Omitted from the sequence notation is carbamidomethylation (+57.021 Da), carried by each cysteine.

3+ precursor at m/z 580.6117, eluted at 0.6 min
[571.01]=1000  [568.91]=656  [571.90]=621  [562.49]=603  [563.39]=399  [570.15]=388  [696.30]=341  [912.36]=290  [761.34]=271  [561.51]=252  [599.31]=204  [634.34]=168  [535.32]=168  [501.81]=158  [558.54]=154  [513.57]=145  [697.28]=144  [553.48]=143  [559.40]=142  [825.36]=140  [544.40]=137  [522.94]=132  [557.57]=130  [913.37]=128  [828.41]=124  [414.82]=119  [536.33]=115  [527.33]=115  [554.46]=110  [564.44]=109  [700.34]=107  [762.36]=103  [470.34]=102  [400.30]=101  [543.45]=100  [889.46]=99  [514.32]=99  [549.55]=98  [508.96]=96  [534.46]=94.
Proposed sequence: LKDLETQSQ(deam)DGTFEK
Chance of being right: 0.80
Could also be: anything else 0.20
Precursor neutral mass: 1738.813 Da
What each peak is:
[571.01]=1000[y10++]  [568.91]=656[?]  [571.90]=621[?]  [562.49]=603[?]  [563.39]=399[?]  [570.15]=388[?]  [696.30]=341[y6]  [912.36]=290[y8]  [761.34]=271[?]  [561.51]=252[?]  [599.31]=204[b5]  [634.34]=168[?]  [535.32]=168[?]  [501.81]=158[?]  [558.54]=154[?]  [513.57]=145[?]  [697.28]=144[y6 M+1]  [553.48]=143[?]  [559.40]=142[?]  [825.36]=140[y7]  [544.40]=137[?]  [522.94]=132[b9++]  [557.57]=130[?]  [913.37]=128[y8 M+1]  [828.41]=124[b7]  [414.82]=119[b7++]  [536.33]=115[?]  [527.33]=115[?]  [554.46]=110[?]  [564.44]=109[?]  [700.34]=107[b6]  [762.36]=103[?]  [470.34]=102[b4]  [400.30]=101[?]  [543.45]=100[?]  [889.46]=99[?]  [514.32]=99[?]  [549.55]=98[?]  [508.96]=96[?]  [534.46]=94[?].

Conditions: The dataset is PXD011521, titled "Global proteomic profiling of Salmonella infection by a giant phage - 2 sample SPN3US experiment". The sample was digested using trypsin. Measured on LTQ Orbitrap Velos. Fragment masses are of low resolution, good to about 0.5 m/z.